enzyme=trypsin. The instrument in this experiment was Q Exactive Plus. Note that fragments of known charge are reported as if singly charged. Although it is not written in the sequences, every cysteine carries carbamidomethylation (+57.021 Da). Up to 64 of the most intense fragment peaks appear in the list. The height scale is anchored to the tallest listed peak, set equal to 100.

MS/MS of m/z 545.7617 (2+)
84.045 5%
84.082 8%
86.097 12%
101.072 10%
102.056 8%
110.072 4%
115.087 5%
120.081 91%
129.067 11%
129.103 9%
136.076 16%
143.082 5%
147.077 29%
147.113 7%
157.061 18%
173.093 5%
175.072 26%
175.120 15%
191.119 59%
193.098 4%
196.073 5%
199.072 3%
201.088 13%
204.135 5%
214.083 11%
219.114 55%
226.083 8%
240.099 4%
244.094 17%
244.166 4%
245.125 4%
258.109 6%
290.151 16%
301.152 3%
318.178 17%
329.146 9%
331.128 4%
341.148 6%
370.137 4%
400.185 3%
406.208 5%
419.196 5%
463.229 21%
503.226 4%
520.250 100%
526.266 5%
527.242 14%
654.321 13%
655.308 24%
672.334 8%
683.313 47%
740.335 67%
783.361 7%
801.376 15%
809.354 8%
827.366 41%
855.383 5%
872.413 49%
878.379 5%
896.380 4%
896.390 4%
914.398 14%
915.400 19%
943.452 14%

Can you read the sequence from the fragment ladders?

Precursor (2+) at m/z 545.7617: neutral mass 1089.509 Da.

The y series goes from the C-terminus, and its starting value is water plus a proton (19.018):
y1 147.113: +128.095 = K
y2 204.135: +57.022 = G
y3 318.178: +114.043 = N
y ion 672.334: +354.156 = a gap, left open
y ion 801.376: +129.042 = E
y ion 872.413: +71.037 = A
y ion 943.452: +71.039 = A
Going from the last y ion to the whole peptide (MH+): 147.06 = F

b series, N-terminal residue first, counted from a proton (1.007):
b2 219.114: +218.107 = a gap consistent with A + F
b3 290.151: +71.037 = A
b4 419.196: +129.045 = E

Combined: FAAE<354.156>NGK. These steps give only the mass of each gap.

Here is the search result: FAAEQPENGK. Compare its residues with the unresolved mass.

- QPE: calculated 354.154, observed 354.156
Calculated mass 1089.509 Da; observed 1089.509 Da.

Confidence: 0.99
Peak annotations: 147.11 (y1+), 204.14 (y2+), 318.18 (y3+), 672.33 (y6+), 801.38 (y7+), 872.41 (y8+), 943.45 (y9+), 219.11 (b2+), 290.15 (b3+), 419.20 (b4+), 129.10 (y1-H2O+), 301.15 (y3-NH3+), 526.27 (y5-H2O+), 527.24 (y5-NH3+), 654.32 (y6-H2O+), 655.31 (y6-NH3+), 783.36 (y7-H2O+), 855.38 (y8-NH3+), 463.23 (y9-H2O++), 191.12 (a2+), 115.09 (int. AA-CO), 143.08 (int. AA), 173.09 (int. AE-CO), 201.09 (int. AE), 226.08 (int. EN-H2O), 240.10 (int. EQ-H2O), 244.09 (int. EN), 258.11 (int. EQ), 329.15 (int. AEQ), 341.15 (int. PEN), 400.19 (int. AAEQ), 84.05 (E-H2O immonium), 84.08 (K-NH3 immonium), 101.07 (Q immonium), 102.06 (E immonium), 120.08 (F immonium)